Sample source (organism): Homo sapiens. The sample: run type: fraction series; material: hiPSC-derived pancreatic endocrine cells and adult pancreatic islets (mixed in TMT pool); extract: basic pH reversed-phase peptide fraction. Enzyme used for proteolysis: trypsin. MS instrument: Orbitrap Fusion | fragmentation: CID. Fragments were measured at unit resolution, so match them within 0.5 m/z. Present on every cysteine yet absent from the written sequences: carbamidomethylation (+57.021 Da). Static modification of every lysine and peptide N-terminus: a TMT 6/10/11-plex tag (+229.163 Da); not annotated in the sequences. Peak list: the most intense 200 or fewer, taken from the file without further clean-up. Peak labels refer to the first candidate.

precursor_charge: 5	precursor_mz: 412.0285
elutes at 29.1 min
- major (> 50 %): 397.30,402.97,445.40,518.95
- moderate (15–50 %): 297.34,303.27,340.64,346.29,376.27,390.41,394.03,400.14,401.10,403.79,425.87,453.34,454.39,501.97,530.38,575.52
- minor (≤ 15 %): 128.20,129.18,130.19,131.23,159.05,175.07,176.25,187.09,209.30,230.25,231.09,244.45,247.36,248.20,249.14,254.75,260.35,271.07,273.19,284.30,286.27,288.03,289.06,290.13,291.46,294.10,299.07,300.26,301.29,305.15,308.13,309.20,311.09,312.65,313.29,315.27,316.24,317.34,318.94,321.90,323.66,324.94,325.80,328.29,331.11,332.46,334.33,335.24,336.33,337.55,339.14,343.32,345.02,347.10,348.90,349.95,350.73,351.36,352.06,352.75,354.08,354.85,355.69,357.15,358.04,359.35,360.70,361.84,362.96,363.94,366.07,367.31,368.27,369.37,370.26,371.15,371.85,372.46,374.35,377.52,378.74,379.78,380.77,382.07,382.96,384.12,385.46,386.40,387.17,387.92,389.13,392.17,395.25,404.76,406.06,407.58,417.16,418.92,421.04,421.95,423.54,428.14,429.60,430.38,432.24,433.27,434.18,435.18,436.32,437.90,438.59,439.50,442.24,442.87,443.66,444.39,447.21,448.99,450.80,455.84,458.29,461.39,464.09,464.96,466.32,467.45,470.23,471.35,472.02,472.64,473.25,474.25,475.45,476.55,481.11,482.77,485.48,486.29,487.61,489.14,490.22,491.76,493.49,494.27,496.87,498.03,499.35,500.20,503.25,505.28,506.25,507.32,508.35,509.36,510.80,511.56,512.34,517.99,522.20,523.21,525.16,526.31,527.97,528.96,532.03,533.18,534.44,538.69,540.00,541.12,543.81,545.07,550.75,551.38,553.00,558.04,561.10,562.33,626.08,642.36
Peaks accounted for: 376.27 [y1+ +K] | 505.28 [y2+ +E] | 642.36 [y3+ +H] | 390.41 [y4++ +H] | 425.87 [y5++ +A] | 518.95 [y6++ +W] | 575.52 [y7++ +L] | 384.12 [y7+++] | 367.31 [b1+ +H] | 454.39 [b6++] | 445.40 [b6-H2O++] | 501.97 [b7-H2O++] | 159.05 [imm W] | 368.27 [b1+ iso1]
Putative IDs:
#1 HPDQVTLWAHHEK 99%
Chemical formula: C88[13C]8H144N24[15N]2O24 | Calculated monoisotopic mass: 2055.1056 Da | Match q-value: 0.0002 | Protein: Phospholipase D2 (PLD2, O14939) | Protein positions: 432-444 | Taxon: Homo sapiens | Order not fixed by the main ion series: P2-T6